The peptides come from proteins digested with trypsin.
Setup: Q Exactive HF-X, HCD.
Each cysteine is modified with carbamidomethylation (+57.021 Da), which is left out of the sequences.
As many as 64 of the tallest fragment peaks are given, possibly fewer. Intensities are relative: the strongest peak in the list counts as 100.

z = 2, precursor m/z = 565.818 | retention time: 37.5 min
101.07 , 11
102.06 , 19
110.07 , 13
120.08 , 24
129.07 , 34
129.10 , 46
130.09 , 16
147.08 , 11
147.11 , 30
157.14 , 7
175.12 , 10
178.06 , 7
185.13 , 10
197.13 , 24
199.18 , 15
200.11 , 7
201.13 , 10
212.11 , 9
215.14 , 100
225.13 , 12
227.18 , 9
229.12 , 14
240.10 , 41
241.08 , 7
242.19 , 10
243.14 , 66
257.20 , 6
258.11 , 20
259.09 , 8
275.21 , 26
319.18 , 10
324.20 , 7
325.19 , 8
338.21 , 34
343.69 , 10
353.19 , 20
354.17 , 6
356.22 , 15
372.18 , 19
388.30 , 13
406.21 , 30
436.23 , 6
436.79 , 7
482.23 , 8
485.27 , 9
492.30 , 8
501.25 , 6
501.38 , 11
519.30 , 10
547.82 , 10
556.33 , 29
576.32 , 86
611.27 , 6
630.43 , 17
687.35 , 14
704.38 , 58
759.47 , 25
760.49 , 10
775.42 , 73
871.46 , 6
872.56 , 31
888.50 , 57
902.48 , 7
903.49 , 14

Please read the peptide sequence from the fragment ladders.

Since the precursor at m/z 565.818 has charge 2+, its neutral mass is 1129.621 Da.

y ladder (C-terminus first), start = water + proton (19.018):
y1 175.12: +156.10 = R
y3 319.18: +144.06 = maybe G + S; order not shown
y4 406.21: +87.03 = S
y5 519.30: +113.09 = L/I
y6 576.32: +57.02 = G
y7 704.38: +128.06 = Q
y8 775.42: +71.04 = A
y9 888.50: +113.08 = L/I
Spacing between the final y ion and MH+: 242.13 = maybe E + L/I, or K + N; order not shown

b series read N-terminus first; origin at a proton (1.007):
b2 243.14: +242.13 = maybe E + L/I, or K + N; order not shown
b3 356.22: +113.08 = L/I

These steps get as far as (242.13 Da)LAQGLS(144.06 Da)R, leaving the gaps open. Leu and Ile weigh the same, so both are written L.

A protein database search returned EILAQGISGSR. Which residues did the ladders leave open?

- EI: calculated 242.127, observed 242.13
- GS: calculated 144.053, observed 144.06
Calculated mass 1129.609 Da; observed 1129.621 Da.

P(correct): 99%
Annotated peaks:
* 101.07 = immonium Q
* 102.06 = a1
* 157.14 = int(LA-CO)
* 175.12 = y1
* 185.13 = int(LA)
* 199.18 = int(IL-CO)
* 200.11 = int(AQ)
* 201.13 = int(IS)
* 215.14 = a2
* 225.13 = b2-H2O
* 227.18 = int(IL)
* 243.14 = b2
* 319.18 = y3
* 338.21 = b3-H2O
* 343.69 = y7-H2O^2+
* 356.22 = b3
* 406.21 = y4
* 519.30 = y5
* 576.32 = y6
* 687.35 = y7-NH3
* 704.38 = y7
* 775.42 = y8
* 888.50 = y9
Likely also present: EQLEEIIKK/2 at m/z 565.33, with y1 147.11, b2 258.11, y2 275.21, y3 388.30, y4 501.38, y5 630.43, y6 759.47, y7 872.56